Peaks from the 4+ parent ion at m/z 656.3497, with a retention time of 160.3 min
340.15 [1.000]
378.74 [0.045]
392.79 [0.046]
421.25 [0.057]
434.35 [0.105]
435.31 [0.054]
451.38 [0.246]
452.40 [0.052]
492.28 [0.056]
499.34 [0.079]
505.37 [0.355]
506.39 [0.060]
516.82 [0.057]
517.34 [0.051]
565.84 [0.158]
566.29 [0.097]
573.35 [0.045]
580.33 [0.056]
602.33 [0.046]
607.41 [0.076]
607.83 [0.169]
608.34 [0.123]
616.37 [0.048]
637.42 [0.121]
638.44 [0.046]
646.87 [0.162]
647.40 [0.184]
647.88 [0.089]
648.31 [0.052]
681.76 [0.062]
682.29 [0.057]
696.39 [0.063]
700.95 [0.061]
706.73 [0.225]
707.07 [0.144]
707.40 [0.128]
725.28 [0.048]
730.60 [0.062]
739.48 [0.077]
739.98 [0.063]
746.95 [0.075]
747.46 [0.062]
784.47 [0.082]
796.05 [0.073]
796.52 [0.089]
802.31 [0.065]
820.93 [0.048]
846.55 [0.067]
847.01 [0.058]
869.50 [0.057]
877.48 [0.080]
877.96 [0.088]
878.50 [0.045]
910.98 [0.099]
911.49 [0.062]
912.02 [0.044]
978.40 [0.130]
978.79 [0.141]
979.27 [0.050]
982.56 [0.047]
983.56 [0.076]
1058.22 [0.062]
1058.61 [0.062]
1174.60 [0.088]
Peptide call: [iTRAQ8plex]-EAPGPINFTVFLTM[Oxidation]FGEK[iTRAQ8plex]
Confidence: 99%
Modifications: an iTRAQ 8-plex tag on the N-terminus, oxidation on M14 and an iTRAQ 8-plex tag on K18
Mass error: -12.5 ppm
Share of listed intensity explained: 37%
Backbone bonds with an ion: 16 of 17
Observed mass: 2621.370 Da
Ions assigned:
340.15 [1.000] = ?
378.74 [0.045] = ?
392.79 [0.046] = y4++
421.25 [0.057] = ?
434.35 [0.105] = b1
435.31 [0.054] = ?
451.38 [0.246] = y1
452.40 [0.052] = y1 M+1
492.28 [0.056] = ?
499.34 [0.079] = ?
505.37 [0.355] = b2
506.39 [0.060] = b2 M+1
516.82 [0.057] = y6++
517.34 [0.051] = ?
565.84 [0.158] = b8++
566.29 [0.097] = ?
573.35 [0.045] = y7++
580.33 [0.056] = y2
602.33 [0.046] = b3
607.41 [0.076] = b9-H2O++
607.83 [0.169] = ?
608.34 [0.123] = ?
616.37 [0.048] = b9++
637.42 [0.121] = y3
638.44 [0.046] = y3 M+1
646.87 [0.162] = y8++
647.40 [0.184] = ?
647.88 [0.089] = ?
648.31 [0.052] = ?
681.76 [0.062] = ?
682.29 [0.057] = ?
696.39 [0.063] = y9++
700.95 [0.061] = ?
706.73 [0.225] = ?
707.07 [0.144] = ?
707.40 [0.128] = ?
725.28 [0.048] = ?
730.60 [0.062] = ?
739.48 [0.077] = ?
739.98 [0.063] = ?
746.95 [0.075] = y10++
747.46 [0.062] = ?
784.47 [0.082] = y4
796.05 [0.073] = b12++
796.52 [0.089] = ?
802.31 [0.065] = ?
820.93 [0.048] = ?
846.55 [0.067] = b13++
847.01 [0.058] = ?
869.50 [0.057] = b6
877.48 [0.080] = ?
877.96 [0.088] = y12++
878.50 [0.045] = ?
910.98 [0.099] = b14-H2O++
911.49 [0.062] = ?
912.02 [0.044] = ?
978.40 [0.130] = ?
978.79 [0.141] = ?
979.27 [0.050] = ?
982.56 [0.047] = y14++
983.56 [0.076] = b7
1058.22 [0.062] = ?
1058.61 [0.062] = ?
1174.60 [0.088] = ?

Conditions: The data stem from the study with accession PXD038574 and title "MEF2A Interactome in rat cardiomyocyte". The sample analysed here came from Rattus norvegicus. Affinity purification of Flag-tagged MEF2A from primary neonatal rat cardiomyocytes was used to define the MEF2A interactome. Conditions of this sample: strain: Sprague Dawley; material: primary neonatal cardiomyocytes; treatment: anti-Flag immunoprecipitation; medium: DMEM/F12 with 10% fetal bovine serum; mixed conditions: 3 Flag-MEF2A transfected and 3 non-transfected control IPs. For digestion, trypsin was used. Acquired on Orbitrap Fusion with CID. Fragment masses are of low resolution, good to about 0.5 m/z.